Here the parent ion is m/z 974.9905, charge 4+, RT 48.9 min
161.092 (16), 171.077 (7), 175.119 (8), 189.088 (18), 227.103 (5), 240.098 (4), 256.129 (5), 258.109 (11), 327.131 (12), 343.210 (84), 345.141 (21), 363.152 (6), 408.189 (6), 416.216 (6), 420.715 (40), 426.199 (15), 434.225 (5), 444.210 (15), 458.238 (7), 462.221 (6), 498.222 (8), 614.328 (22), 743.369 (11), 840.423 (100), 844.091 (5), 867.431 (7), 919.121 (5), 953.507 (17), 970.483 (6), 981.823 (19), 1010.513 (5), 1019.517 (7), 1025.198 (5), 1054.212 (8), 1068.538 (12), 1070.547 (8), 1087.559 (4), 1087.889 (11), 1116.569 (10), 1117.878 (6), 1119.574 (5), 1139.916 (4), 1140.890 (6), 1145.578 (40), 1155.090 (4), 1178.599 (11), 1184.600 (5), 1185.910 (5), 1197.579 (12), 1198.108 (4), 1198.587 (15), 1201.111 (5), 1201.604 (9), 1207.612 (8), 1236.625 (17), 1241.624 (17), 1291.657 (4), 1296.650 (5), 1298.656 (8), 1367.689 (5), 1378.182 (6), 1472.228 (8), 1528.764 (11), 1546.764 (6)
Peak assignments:
y8 840.423
y3 343.210
y20²⁺ 1145.578
y8²⁺ 420.715
y6 614.328
b4-H2O 345.141
b28³⁺ 981.823
b2 189.088
y9 953.507
y35³⁺ 1236.625
a2 161.092
y11 M+1 1198.587
b5-H2O 444.210
y10 1068.538
y11 1197.579
b3-H2O 258.109
y7 743.369
b29²⁺ 1528.764
y30³⁺ M+1 1087.889
y33³⁺ 1178.599
y31³⁺ 1116.569
b23²⁺ M+1 1201.604
b28²⁺ 1472.228
y34³⁺ 1207.612
y1 175.119
int PEGVD 498.222
b2-H2O 171.077
b29³⁺ 1019.517
b25³⁺ 867.431
y4 458.238
p-NH3⁴⁺ 970.483
b4 363.152
b5 462.221
a5 434.225
y12 1296.650
b20²⁺ 1010.513
b23²⁺ 1201.111
y13 1367.689
int PE 227.103
y30³⁺ 1087.559
b25-H2O²⁺ 1291.657
Possible peptides:
#1 TSSSVSSTSATINGGLRREQLMHQAVEDLPEGVDPAR via the M+1 peak: 0.90
Calculated monoisotopic mass: 3894.9130 Da | Intensity explained: 80% | From protein: Villin-like protein (VILL, O15195) | Residues: 781-817 | Precursor neutral mass: 3895.933 Da (M+1 peak) | Residues the ladder does not order: T1-S2, T8-R17, R18-Q20, L21-H23, G32-V33, P35-A36

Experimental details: The sample was sourced from Homo sapiens. Digestion: trypsin. Peptides were fragmented with HCD.